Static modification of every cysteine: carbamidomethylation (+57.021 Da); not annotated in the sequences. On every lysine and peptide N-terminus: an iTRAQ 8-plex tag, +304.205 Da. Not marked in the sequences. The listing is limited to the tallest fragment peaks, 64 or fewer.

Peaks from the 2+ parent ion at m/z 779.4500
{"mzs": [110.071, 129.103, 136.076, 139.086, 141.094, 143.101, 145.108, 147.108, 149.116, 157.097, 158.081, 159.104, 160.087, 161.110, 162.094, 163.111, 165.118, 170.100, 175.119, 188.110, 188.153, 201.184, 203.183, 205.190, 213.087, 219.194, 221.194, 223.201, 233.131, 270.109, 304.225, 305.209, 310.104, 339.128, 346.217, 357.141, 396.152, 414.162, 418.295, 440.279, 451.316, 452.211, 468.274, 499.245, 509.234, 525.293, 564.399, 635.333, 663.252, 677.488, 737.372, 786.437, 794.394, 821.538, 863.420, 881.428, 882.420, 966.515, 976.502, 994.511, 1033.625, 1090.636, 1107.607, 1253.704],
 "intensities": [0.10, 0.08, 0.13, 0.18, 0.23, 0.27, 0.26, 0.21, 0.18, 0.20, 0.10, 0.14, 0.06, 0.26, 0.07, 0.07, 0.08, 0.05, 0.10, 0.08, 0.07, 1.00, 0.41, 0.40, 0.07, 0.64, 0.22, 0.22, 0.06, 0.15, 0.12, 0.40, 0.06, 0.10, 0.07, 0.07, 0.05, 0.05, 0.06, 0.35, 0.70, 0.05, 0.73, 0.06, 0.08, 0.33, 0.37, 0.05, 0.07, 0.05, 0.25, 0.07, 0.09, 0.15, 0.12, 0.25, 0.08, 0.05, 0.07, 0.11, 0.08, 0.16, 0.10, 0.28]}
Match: YGPDGSILK [high]
Mods: only the fixed ones; Elemental formula: C57[13C]14H116N16[15N]2O20; Monoisotopic mass: 1556.9024 Da; Precursor neutral mass: 1556.885 Da
Ion assignments: [(451.32, "y1 +K"), (564.40, "y2 +L"), (677.49, "y3 +I"), (821.54, "y5 +GS"), (1033.63, "y7 +PD"), (1090.64, "y8 +G"), (468.27, "b1 +Y"), (525.29, "b2 +G"), (737.37, "b4 +PD"), (794.39, "b5 +G"), (881.43, "b6 +S"), (994.51, "b7 +I"), (863.42, "b6-H2O"), (976.50, "b7-H2O"), (440.28, "a1"), (966.52, "a7"), (270.11, "internal GPD"), (357.14, "internal PDGS"), (136.08, "immonium Y"), (305.21, "intact tag")]

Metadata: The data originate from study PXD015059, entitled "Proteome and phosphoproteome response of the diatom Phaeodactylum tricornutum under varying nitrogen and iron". Species sampled: Phaeodactylum tricornutum. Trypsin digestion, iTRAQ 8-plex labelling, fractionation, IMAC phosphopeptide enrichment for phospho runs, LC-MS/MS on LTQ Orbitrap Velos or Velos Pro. Sample details: material: cells. Proteins were cut into peptides with trypsin. The instrument was LTQ Orbitrap Velos.